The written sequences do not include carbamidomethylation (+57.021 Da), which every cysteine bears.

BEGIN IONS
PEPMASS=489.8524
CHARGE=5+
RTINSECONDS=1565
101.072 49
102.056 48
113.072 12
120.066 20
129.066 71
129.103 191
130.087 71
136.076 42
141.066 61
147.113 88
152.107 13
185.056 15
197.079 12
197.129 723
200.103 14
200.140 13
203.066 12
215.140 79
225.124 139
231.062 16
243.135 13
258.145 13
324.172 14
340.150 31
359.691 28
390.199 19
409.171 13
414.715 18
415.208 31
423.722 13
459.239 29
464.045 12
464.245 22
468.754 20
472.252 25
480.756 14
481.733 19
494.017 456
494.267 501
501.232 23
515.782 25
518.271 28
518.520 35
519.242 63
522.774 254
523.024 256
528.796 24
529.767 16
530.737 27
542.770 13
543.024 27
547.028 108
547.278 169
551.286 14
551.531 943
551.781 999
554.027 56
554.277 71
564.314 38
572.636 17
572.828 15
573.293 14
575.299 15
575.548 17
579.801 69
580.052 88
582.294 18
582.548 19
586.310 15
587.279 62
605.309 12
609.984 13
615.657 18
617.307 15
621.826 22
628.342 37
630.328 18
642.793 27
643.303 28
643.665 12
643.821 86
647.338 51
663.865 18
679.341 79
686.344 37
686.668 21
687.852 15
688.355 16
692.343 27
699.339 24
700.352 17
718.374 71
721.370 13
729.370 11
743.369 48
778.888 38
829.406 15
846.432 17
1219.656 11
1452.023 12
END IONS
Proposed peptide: ELDDTRASREEILAQAKENEK
Confidence in the match: very likely
Other candidates: none
Modified residues: none; Elemental formula: C100H169N31O40; Calculated mass: 2444.2143 Da; Mass error: +4.6 ppm; Cleavages seen: 12 of 20; Protein's organism: Homo sapiens; Neutral mass: 2444.226 Da
Matched peaks: 101.072 imm. Q | 102.056 a1 | 129.103 y1-H2O | 130.087 y1-NH3 | 147.113 y1 | 215.140 a2 | 225.124 b2-H2O | 243.135 b2 | 258.145 y2-H2O | 324.172 y5(2+) | 340.150 b3-H2O | 359.691 y6(2+) | 390.199 y3 | 414.715 y7-H2O(2+) | 415.208 y7-NH3(2+) | 423.722 y7(2+) | 459.239 y8(2+) | 464.045 y20(5+) | 464.245 y20(5+) M+1 | 501.232 y4-H2O | 515.782 y9(2+) | 519.242 y4 | 572.636 y15(3+) | 587.279 b10(2+) | 642.793 b11-H2O(2+) | 647.338 y5 | 699.339 b12-H2O(2+) | 718.374 y6 | 829.406 y7-NH3 | 846.432 y7

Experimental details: Source species: Homo sapiens. Conditions of this sample: strain: HUVEC; material: endothelial cell lysate immunoprecipitate; treatment: VEGF; time: 60 min; method: nanoLC-MS/MS Q Exactive, label-free DDA. Digested with trypsin. Note that fragmentation was by HCD.